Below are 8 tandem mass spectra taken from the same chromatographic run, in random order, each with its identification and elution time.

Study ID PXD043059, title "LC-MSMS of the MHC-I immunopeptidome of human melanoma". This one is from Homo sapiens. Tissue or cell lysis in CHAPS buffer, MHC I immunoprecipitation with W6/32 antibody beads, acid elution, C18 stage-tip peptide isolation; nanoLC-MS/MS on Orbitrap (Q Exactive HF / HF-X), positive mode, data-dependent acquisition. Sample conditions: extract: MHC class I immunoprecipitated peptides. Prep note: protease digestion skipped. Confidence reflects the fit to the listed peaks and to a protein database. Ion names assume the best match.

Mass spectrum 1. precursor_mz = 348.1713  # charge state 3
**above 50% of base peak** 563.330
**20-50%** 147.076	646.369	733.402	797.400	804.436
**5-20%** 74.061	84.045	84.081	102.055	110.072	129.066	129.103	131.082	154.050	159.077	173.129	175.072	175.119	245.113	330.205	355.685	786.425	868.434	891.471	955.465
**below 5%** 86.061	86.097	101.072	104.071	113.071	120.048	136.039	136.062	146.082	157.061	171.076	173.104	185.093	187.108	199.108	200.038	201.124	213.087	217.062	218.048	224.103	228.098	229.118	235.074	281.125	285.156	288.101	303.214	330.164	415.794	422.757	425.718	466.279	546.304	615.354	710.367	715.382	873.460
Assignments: 175.12 -> y1 +R | 303.21 -> y2 +K | 466.28 -> y3 +Y | 563.33 -> y4 +P | 710.37 -> y5 +M[Oxidation] | 355.69 -> y5^2 | 797.40 -> y6 +S | 868.43 -> y7 +A | 955.47 -> y8 +S | 175.07 -> b2 +SS | 546.30 -> y4-NH3 | 646.37 -> y5-CH4SO | 733.40 -> y6-CH4SO | 804.44 -> y7-CH4SO | 425.72 -> y7-H2O^2 | 891.47 -> y8-CH4SO | 157.06 -> b2-H2O | 228.10 -> b3-H2O | 147.08 -> a2 | 131.08 -> internal-SA-CO | 159.08 -> internal-SA | 235.07 -> internal-SM[Oxidation] | 84.08 -> imm(K-NH3)
Ranked matches:
1. SSASM[Oxidation]PYKR | 0.99
tR = 15.4 min

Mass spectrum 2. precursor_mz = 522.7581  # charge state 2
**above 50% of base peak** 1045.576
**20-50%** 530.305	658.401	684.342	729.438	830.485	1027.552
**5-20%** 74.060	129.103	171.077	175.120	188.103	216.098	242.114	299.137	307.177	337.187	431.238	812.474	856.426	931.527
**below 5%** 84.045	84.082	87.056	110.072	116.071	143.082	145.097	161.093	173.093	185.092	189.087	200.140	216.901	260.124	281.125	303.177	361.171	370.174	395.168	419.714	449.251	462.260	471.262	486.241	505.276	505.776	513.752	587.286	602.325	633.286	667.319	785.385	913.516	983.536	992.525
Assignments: 175.12 -> y1 +R | 486.24 -> y4 +SSH | 587.29 -> y5 +T | 684.34 -> y6 +P | 785.39 -> y7 +T | 856.43 -> y8 +A | 189.09 -> b2 +ST | 260.12 -> b3 +A | 361.17 -> b4 +T | 667.32 -> y6-NH3 | 419.71 -> y8-H2O^2 | 171.08 -> b2-H2O | 242.11 -> b3-H2O | 161.09 -> a2 | 513.75 -> parent-H2O^2 | 74.06 -> imm(T) | 110.07 -> imm(H)
Ranked matches:
1. STATPTSSHR | 0.99
Apparently also in the isolation window: NTTAKVQQR, charge 2, m/z 523.29; its peaks: 216.10 -> b2 | 303.18 -> y2 | 431.24 -> y3 | 530.31 -> y4 | 658.40 -> y5 | 729.44 -> y6 | 830.49 -> y7 | 931.53 -> y8
tR = 12.0 min

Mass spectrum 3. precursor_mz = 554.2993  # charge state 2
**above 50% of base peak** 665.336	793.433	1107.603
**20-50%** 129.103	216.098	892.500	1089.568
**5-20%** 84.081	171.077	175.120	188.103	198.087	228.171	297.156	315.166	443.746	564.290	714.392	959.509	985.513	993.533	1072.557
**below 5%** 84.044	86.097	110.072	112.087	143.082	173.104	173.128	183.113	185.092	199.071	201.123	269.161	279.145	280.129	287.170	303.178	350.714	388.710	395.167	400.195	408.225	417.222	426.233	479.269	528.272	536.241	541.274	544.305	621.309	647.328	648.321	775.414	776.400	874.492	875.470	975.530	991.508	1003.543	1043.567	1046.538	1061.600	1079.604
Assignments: 175.12 -> y1 +R | 303.18 -> y2 +Q | 417.22 -> y3 +N | 564.29 -> y4 +F | 665.34 -> y5 +T | 793.43 -> y6 +K | 892.50 -> y7 +V | 216.10 -> b2 +NT | 315.17 -> b3 +V | 544.31 -> b5 +KT | 400.20 -> y3-NH3 | 647.33 -> y5-H2O | 775.41 -> y6-H2O | 776.40 -> y6-NH3 | 388.71 -> y6-NH3^2 | 874.49 -> y7-H2O | 875.47 -> y7-NH3 | 975.53 -> y8-H2O | 198.09 -> b2-H2O | 199.07 -> b2-NH3 | 297.16 -> b3-H2O | 426.23 -> b4-NH3 | 188.10 -> a2 | 287.17 -> a3 | 173.13 -> internal-TV-CO | 183.11 -> internal-TV-H2O | 201.12 -> internal-TV | 228.17 -> internal-VK | 84.04 -> imm(Q-NH3) | 84.08 -> imm(K-NH3) | 112.09 -> imm(R-NH3)
Ranked matches:
1. NTVKTFNQR | 0.99
tR = 22.2 min

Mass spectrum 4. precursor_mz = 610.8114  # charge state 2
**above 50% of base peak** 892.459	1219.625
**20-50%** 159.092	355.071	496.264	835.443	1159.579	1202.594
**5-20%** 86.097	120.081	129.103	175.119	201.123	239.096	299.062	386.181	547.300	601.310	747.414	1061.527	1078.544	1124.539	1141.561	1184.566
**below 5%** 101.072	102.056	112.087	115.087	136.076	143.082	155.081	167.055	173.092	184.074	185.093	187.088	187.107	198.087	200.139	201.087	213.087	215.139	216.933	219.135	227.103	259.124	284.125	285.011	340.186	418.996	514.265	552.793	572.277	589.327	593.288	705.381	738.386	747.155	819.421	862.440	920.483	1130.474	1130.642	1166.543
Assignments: 175.12 -> y1 +R | 496.26 -> y4 +PSH | 738.39 -> y6 +EL | 835.44 -> y7 +P | 892.46 -> y8 +G | 1078.54 -> y9 +W | 143.08 -> b2 +AA | 386.18 -> b4 +WG | 1061.53 -> y9-NH3 | 115.09 -> a2 | 284.13 -> internal-GPE | 340.19 -> internal-PEL | 86.10 -> imm(L/I) | 102.06 -> imm(E) | 112.09 -> imm(R-NH3) | 159.09 -> imm(W)
Ranked matches:
1. AAWGPELPSHR | 0.98
tR = 51.5 min

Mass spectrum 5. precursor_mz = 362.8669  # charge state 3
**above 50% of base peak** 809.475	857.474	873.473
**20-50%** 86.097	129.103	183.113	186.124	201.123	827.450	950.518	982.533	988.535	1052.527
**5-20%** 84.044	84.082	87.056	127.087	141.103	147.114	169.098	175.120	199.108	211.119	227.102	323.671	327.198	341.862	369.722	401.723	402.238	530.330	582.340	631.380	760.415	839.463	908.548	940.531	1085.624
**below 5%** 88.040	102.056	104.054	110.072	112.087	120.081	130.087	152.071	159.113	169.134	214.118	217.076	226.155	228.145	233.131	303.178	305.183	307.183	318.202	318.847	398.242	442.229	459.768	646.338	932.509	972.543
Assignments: 175.12 -> y1 +R | 303.18 -> y2 +Q | 646.34 -> y5 +PM[Oxidation]V | 323.67 -> y5^2 | 401.72 -> y6^2 +R | 873.47 -> y7 +A | 972.54 -> y8 +V | 214.12 -> b2 +NV | 582.34 -> y5-CH4SO | 369.72 -> y6-CH4SO^2 | 809.48 -> y7-CH4SO | 908.55 -> y8-CH4SO | 87.06 -> a1 | 186.12 -> a2 | 84.04 -> imm(Q-NH3) | 104.05 -> imm(M) | 112.09 -> imm(R-NH3)
Ranked matches:
1. NVARPM[Oxidation]VQR | 0.99
tR = 22.6 min

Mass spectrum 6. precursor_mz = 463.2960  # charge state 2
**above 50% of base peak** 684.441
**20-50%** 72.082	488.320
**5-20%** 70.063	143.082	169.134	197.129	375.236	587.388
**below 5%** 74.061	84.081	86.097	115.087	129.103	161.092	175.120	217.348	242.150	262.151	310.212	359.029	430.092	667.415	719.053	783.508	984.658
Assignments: 175.12 -> y1 +R | 262.15 -> y2 +S | 375.24 -> y3 +I | 488.32 -> y4 +I | 587.39 -> y5 +V | 684.44 -> y6 +P | 783.51 -> y7 +V | 143.08 -> b2 +AA | 242.15 -> b3 +V | 667.42 -> y6-NH3 | 115.09 -> a2 | 169.13 -> internal-VP-CO | 197.13 -> internal-VP | 310.21 -> internal-PVI | 70.06 -> imm(P) | 72.08 -> imm(V) | 86.10 -> imm(L/I)
Ranked matches:
1. AAVPVIISR | 0.99
tR = 59.9 min

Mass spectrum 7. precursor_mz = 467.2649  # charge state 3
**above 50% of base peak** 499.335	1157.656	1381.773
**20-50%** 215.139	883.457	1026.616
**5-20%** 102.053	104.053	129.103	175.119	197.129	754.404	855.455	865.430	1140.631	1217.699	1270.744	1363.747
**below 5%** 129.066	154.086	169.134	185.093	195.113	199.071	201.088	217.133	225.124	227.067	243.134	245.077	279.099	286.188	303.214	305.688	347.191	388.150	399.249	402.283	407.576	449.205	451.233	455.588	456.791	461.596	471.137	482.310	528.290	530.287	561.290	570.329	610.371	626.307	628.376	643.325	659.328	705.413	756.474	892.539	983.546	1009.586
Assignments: 175.12 -> y1 +R | 303.21 -> y2 +K | 402.28 -> y3 +V | 499.34 -> y4 +P | 628.38 -> y5 +E | 756.47 -> y6 +K | 456.79 -> y7^2 +R | 1026.62 -> y8 +N | 1157.66 -> y9 +M | 1270.74 -> y10 +I | 243.13 -> b2 +EI | 451.23 -> b7^2 | 286.19 -> y2-NH3 | 482.31 -> y4-NH3 | 610.37 -> y5-H2O | 305.69 -> y5-H2O^2 | 1009.59 -> y8-NH3 | 1140.63 -> y9-NH3 | 570.33 -> y9-H2O^2 | 225.12 -> b2-H2O | 626.31 -> b5-H2O | 754.40 -> b6-H2O | 102.05 -> a1 | 215.14 -> a2 | 169.13 -> internal-PV-CO | 197.13 -> internal-PV | 399.25 -> internal-NRK | 528.29 -> internal-NRKE | 530.29 -> internal-MNRK | 104.05 -> imm(M)
Ranked matches:
1. EIMNRKEPVKR | 0.99
tR = 18.7 min

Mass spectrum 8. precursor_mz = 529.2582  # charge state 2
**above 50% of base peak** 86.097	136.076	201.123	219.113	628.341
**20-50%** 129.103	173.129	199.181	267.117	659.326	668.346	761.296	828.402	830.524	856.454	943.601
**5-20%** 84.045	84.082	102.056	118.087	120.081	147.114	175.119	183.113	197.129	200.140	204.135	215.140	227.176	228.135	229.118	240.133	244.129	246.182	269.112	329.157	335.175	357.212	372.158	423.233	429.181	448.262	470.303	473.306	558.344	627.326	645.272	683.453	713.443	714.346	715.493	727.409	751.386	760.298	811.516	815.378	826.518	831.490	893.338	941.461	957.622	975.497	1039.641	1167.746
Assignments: 147.11 -> y1 +K | 204.14 -> y2 +G | 335.18 -> y3 +M | 448.26 -> y4 +I | 668.35 -> y6 +GY | 815.38 -> y7 +M[Oxidation] | 129.10 -> y1-H2O | 751.39 -> y7-CH4SO | 372.16 -> b3-H2O | 429.18 -> b4-H2O | 102.06 -> a1 | 215.14 -> a2 | 84.05 -> imm(E-H2O) | 84.08 -> imm(K-NH3) | 86.10 -> imm(L/I) | 136.08 -> imm(Y)
Ranked matches:
1. ELM[Oxidation]GYIMGK | 0.99
tR = 54.8 min